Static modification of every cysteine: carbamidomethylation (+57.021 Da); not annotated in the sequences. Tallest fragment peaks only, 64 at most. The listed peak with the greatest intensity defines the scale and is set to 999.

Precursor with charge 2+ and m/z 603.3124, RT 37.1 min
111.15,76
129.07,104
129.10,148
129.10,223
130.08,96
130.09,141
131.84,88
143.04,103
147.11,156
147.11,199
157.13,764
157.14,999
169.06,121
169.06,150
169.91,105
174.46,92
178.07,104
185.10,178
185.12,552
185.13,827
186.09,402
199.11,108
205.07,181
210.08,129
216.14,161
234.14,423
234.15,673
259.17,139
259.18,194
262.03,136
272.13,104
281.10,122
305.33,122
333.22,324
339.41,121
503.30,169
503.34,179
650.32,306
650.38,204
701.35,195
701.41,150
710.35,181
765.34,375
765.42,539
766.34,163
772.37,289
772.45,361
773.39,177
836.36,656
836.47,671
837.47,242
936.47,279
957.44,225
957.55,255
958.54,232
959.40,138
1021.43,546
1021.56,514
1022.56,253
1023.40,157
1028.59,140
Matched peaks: 147.11 y1 +K | 234.15 y2 +S | 333.22 y3 +V | 503.34 y5 +GL | 650.32 y6 +M(+15.99) | 765.42 y7 +D | 836.47 y8 +A | 1021.43 y10 +GQ | 185.13 b2 +LA | 129.10 y1-H2O | 216.14 y2-H2O | 157.14 a2 | 766.34 y7 isotope | 837.47 y8 isotope
Best hit: LAGQADM(+15.99)GLVSK
Match confidence: 0.99
Calculated mass: 1204.6122 Da
Neutral mass: 1204.610 Da
Order not fixed by the main ion series: L1-A2, G3-Q4, G8-L9

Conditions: Enzyme used for proteolysis: trypsin. Tandem mass spectra were obtained on Orbitrap Fusion Lumos. Low-resolution MS/MS; allow 0.5 m/z on fragment masses.